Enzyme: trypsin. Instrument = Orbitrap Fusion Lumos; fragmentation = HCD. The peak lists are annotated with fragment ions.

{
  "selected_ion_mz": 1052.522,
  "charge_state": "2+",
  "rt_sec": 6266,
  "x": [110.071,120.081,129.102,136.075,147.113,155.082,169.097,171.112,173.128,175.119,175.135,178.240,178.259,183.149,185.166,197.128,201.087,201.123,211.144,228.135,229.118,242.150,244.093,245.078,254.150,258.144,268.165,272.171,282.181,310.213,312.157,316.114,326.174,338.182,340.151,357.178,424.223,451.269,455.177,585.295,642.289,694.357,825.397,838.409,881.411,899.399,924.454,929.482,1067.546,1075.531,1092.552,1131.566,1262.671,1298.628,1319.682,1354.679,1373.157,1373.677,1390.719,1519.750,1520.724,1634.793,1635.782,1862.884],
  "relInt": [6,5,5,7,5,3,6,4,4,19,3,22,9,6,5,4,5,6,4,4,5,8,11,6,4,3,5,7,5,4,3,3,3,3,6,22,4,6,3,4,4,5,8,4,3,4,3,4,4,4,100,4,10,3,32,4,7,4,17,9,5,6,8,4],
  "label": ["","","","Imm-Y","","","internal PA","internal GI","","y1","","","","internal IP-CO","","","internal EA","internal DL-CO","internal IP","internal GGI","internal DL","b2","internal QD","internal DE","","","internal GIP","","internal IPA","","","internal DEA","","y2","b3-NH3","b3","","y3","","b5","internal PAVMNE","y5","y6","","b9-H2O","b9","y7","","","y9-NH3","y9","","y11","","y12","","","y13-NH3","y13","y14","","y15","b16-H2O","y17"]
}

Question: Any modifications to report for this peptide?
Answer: No, there is none to report.

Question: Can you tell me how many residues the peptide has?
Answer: Number of residues: 19.

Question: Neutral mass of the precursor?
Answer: Evaluating 2 × (m/z − 1.00728) gives 2103.029 Da.

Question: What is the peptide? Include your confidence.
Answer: IQDLDEAGGIPAVMNELYR
Confidence in the match: 99%

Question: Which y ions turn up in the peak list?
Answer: y1, y2, y3, y5, y6, y7, y9, y11, y12, y13, y14, y15 and y17.

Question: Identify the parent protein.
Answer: Dihydroxy-acid dehydratase (ilvD, Q2RG93), residues 311 to 329; number of other genes with the same peptide: 2.

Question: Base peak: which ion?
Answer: Peak at m/z 1092.552, assigned y9: the last 9 residues (PAVMNELYR), charge 1+.

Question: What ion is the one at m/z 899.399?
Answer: m/z 899.399 = b9; the first 9 residues (IQDLDEAGG), charge 1+.